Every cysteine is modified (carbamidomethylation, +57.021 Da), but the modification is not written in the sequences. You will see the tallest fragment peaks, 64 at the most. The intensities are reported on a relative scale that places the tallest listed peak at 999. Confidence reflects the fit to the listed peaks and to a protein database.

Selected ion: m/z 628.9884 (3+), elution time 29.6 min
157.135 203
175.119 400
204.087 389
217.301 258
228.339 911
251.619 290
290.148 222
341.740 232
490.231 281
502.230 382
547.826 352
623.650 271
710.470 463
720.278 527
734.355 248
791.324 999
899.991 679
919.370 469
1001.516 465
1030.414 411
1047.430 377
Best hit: RKIQALQQQADDAEDR
Conf.: 0.99
Next best: -
Modified residues: none; Chemical formula: C76H129N27O29; Theoretical neutral mass: 1883.9450 Da; Error: -0.8 ppm; Cleavages seen: 8 of 15; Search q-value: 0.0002; Source protein: Tropomyosin alpha-4 chain (Tpm4, Q6IRU2); Order taken from the database: R1-L6, A13-E14
Peak labels:
157.135 203 none
175.119 400 y(1)
204.087 389 none
217.301 258 none
228.339 911 none
251.619 290 none
290.148 222 y(2)
341.740 232 none
490.231 281 y(4)
502.230 382 none
547.826 352 b(9)++
623.650 271 none
710.470 463 b(6)
720.278 527 y(6)
734.355 248 none
791.324 999 y(7)
899.991 679 none
919.370 469 y(8)
1001.516 465 none
1030.414 411 y(9)-NH3
1047.430 377 y(9)

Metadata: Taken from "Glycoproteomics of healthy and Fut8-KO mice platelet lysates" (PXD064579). The sample derives from Mus musculus. The study checks by N-glycoproteomics whether knocking out Fut8, the enzyme that adds core fucose, removes core fucosylation from mouse platelet proteins. Platelet lysates from healthy wild-type mice (n = 3) and Fut8 knockout mice (n = 3) were compared. Experimental condition: material: platelet lysate; extract: HILIC glycopeptide enrichment of tryptic peptides. Protease used: trypsin. The mass spectrometer used was Orbitrap Exploris 480, with HCD as the fragmentation method.